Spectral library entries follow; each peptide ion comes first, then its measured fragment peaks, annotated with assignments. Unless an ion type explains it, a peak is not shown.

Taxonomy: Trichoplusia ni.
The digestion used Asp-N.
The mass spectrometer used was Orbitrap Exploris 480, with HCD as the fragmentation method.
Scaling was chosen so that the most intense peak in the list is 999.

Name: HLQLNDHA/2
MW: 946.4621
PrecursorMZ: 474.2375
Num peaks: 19
223.155 999 a2
227.114 439 y2
242.150 141 int LQ
251.150 774 b2
285.136 153 y5^2+
342.142 180 y3
361.200 199 b3-H2O
379.209 158 b3
429.715 135 b7^2+
456.184 137 y4
465.234 64 precursor-H2O^2+
471.223 101 int QLND
492.294 110 b4
569.267 190 y5
679.315 118 y6-H2O
680.305 269 y6-NH3
697.328 246 y6
721.365 481 b6
810.415 289 y7
Confidence: 99%

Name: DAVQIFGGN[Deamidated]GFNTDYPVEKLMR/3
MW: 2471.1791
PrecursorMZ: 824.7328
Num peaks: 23
120.081 342 Imm-F
136.076 177 Imm-Y
159.077 251 a2
175.120 265 y1
187.072 718 b2
197.128 209 int PV
228.135 371 int VQ
286.140 865 b3
306.162 163 y2
414.199 494 b4
434.166 207 int N[Deamidated]GFN
527.284 184 b5
547.339 196 y4
785.394 171 y13^2+
785.895 239 y13^2+ M+1
842.908 195 y14^2+
872.501 999 y7
899.924 287 y16^2+
973.460 688 y17^2+
1035.569 588 y8
1150.597 245 y9
1251.648 324 y10
1365.696 225 y11
Confidence: 98%